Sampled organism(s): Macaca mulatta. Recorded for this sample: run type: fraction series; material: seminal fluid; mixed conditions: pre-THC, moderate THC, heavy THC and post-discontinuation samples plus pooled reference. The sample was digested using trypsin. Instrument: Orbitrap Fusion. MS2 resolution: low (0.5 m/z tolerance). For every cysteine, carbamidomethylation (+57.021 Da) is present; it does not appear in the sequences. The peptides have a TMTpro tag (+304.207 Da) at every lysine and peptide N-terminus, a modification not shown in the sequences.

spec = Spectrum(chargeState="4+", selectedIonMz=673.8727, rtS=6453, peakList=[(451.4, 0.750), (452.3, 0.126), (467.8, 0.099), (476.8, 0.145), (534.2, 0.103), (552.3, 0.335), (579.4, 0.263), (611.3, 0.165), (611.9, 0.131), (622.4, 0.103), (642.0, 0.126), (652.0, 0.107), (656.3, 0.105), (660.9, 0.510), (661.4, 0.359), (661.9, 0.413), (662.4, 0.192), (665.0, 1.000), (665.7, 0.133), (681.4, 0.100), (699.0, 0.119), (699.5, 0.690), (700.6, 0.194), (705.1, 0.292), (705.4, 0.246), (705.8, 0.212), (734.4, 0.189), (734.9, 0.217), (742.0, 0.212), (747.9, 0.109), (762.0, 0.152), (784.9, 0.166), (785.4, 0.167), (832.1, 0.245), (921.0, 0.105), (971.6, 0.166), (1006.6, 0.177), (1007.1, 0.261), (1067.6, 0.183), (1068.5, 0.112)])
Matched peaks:
  451.4 y1 +K
  579.4 y2 +Q
  622.4 b3 +FGI
  1006.6 b16^2
  734.4 y4-17
Assignment: FGIVEGLMTTVHSYTATQK at M+1 - 40%
Precursor neutral mass: 2691.462 Da (M+1 peak)